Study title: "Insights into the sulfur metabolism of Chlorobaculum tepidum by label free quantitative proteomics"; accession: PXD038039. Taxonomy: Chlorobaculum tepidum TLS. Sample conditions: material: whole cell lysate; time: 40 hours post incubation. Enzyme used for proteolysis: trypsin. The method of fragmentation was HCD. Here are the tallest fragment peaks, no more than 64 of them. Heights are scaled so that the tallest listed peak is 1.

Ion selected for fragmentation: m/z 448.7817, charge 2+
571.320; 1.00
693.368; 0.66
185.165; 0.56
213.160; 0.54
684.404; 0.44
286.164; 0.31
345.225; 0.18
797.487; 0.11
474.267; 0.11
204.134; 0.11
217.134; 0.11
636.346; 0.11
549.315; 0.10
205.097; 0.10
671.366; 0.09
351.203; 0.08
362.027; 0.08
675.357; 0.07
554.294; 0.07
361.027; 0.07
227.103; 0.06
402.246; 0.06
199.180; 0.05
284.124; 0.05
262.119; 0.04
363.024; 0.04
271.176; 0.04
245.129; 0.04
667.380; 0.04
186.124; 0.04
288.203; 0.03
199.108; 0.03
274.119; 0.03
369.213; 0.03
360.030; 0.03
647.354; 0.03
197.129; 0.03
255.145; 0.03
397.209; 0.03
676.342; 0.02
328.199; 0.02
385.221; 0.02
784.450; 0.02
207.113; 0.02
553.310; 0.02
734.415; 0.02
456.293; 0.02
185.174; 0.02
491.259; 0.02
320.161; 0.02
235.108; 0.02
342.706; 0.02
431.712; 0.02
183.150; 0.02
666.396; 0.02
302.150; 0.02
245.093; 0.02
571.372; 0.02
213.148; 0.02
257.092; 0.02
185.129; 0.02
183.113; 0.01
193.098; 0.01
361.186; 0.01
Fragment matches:
288.203  y_2
345.225  y_3
474.267  y_4
571.320  y_5
286.164  y_5++
684.404  y_6
342.706  y_6++
797.487  y_7
213.160  b_2
271.176  y_2-NH3
328.199  y_3-NH3
553.310  y_5-H2O
554.294  y_5-NH3
666.396  y_6-H2O
667.380  y_6-NH3
185.165  a_2
199.108  int. PE-CO
227.103  int. PE
284.124  int. PEG
397.209  int. LPEG
ID: VLLPEGIR - near certain
Modified residues: none
Chemical formula: C41H73N11O11
Error: -0.3 ppm
Intensity explained: 60%
Protein: Protein BatD (CT0078, Q8KG90)
Neutral mass: 895.549 Da
Likely co-fragmented peptide: GFGSFNIR [z=2] - b_2 205.097, b_3 262.119, y_3 402.246, y_4 549.315, y_5 636.346, y_6 693.368